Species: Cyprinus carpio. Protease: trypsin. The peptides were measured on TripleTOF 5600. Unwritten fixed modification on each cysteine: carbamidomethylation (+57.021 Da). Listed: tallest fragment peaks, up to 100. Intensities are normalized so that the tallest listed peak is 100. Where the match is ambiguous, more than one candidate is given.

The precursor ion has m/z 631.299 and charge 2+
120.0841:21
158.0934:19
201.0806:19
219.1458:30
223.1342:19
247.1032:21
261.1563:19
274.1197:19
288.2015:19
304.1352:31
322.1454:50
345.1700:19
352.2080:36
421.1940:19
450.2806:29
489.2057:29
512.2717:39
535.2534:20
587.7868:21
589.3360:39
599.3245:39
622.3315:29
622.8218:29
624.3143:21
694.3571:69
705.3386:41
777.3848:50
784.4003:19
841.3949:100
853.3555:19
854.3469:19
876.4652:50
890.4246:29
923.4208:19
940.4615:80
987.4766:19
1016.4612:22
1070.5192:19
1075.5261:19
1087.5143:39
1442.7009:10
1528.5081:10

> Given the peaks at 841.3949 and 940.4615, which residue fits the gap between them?
Here the gap is 99.0666, a match for valine (V) with its residue mass of 99.0684.

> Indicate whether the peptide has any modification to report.
Yes, namely oxidation on M5.

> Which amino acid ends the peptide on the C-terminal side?
That is arginine (R).

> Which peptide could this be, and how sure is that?
#1 SSFVM(ox)DEFKR	confident

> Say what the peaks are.
F immonium (120.0841), y1-17 (158.0934), b3-18 (304.1352), b3 (322.1454), y6(2+) (421.1940), y3 (450.2806), y8-18(2+) (535.2534), y9(2+) (587.7868), y5 (694.3571), y6 (841.3949), y7-64 (876.4652), y7-17 (923.4208), y7 (940.4615), y8-17 (1070.5192), y8 (1087.5143)